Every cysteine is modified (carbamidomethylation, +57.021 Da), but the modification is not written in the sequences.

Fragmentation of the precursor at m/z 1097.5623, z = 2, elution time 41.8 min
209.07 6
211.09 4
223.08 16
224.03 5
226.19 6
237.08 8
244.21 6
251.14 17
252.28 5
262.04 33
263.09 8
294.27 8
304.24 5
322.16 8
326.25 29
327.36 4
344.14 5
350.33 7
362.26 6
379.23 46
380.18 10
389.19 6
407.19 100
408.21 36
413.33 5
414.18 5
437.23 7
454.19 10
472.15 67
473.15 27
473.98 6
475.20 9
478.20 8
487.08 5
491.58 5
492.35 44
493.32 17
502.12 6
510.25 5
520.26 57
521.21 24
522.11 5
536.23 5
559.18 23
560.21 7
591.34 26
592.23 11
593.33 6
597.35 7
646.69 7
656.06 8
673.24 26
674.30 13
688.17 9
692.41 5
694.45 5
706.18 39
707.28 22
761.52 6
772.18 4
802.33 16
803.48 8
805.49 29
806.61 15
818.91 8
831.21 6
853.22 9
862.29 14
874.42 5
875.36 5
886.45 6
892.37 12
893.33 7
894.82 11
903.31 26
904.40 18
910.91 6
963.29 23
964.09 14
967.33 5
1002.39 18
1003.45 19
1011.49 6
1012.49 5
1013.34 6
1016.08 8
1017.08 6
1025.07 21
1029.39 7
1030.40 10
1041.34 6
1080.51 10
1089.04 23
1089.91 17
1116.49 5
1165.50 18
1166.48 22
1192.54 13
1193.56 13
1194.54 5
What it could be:
1) LGVHIADVSHYVTENSPIDK, 99%
Molecular formula: C97H152N26O32
Calculated mass: 2193.1066 Da
Protein match: Ribonuclease R (rnr, O32231)
Residues: 283-302
Taxon: Bacillus subtilis
Annotation:
- b4, 407.19
- y4, 472.15
- b5, 520.26
- a4, 379.23
- b7, 706.18
- b4 13C, 408.21
- y2, 262.04
- b8, 805.49
- y4 13C, 473.15
- b6, 591.34
- y8, 903.31
- y6, 673.24
- b5 13C, 521.21
- y5, 559.18
- b7 13C, 707.28
- y9, 1002.39
- y10, 1165.50
- y8 13C, 904.40
- y7, 802.33
- b8 13C, 806.61
- b11, 1192.54
- y6 13C, 674.30
- b9, 892.37
- b6 13C, 592.23
- y4-H2O, 454.19
- y7 13C, 803.48
- b9 13C, 893.33
- b10, 1029.39
- y5 13C, 560.21
- b5-H2O, 502.12
- b10-H2O, 1011.49
- b4-H2O, 389.19
- b9-H2O, 874.42

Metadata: The sample originates from Bacillus subtilis subsp. subtilis NCIB 3610 = ATCC 6051 = DSM 10. Sample details: strain: NCIB 3610; material: pellicle biofilm cells; time: 32 h. For digestion, trypsin was used. The fragmentation method was HCD. Fragment masses are of low resolution, good to about 0.5 m/z.